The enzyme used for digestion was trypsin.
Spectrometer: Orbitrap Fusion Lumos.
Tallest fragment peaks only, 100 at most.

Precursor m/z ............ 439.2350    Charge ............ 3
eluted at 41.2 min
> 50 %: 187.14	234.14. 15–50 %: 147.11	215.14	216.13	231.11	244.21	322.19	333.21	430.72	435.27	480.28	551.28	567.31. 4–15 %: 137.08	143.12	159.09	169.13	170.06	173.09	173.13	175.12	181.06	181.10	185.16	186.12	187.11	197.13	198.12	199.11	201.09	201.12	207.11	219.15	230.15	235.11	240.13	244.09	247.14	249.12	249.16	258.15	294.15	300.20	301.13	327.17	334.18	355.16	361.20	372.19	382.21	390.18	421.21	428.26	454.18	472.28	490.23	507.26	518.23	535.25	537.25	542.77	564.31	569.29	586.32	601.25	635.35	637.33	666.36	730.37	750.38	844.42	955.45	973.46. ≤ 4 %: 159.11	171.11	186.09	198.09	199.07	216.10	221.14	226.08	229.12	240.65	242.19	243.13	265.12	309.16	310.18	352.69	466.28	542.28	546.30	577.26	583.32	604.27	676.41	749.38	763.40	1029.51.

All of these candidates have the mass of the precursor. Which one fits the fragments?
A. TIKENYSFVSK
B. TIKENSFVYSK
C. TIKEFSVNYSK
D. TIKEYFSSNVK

Answer: A, TIKENYSFVSK.

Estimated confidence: 99%
Fragment ions: 187.14 a(2), 234.14 y(2), 147.11 y(1), 567.31 y(5), 333.21 y(3), 480.28 y(4), 215.14 b(2), 551.28 y(9)++, 216.13 y(2)-H2O, 207.11 int SF-CO, 586.32 b(5), 973.46 y(8), 235.11 int SF, 421.21 int SFVS, 219.15 int FV-CO, 240.13 int KE-H2O, 472.28 b(4), 535.25 int KENY, 334.18 int SFV, 730.37 y(6), 247.14 int FV, 197.13 b(2)-H2O, 372.19 int KEN, 187.11 int VS, 542.77 y(9)-NH3++, 844.42 y(7), 569.29 b(5)-NH3, 258.15 int KE, 230.15 int KE-CO, 955.45 y(8)-H2O, 242.19 int IK, 159.11 int VS-CO, 542.28 y(9)-H2O++, 749.38 b(6), 240.65 y(4)++
Likely interfering peptide: QDAEIFR, charge 2, m/z 439.72; its peaks: 175.12 y(1), 244.09 b(2), 322.19 y(2), 435.27 y(3), 564.31 y(4), 635.35 y(5), 750.38 y(6)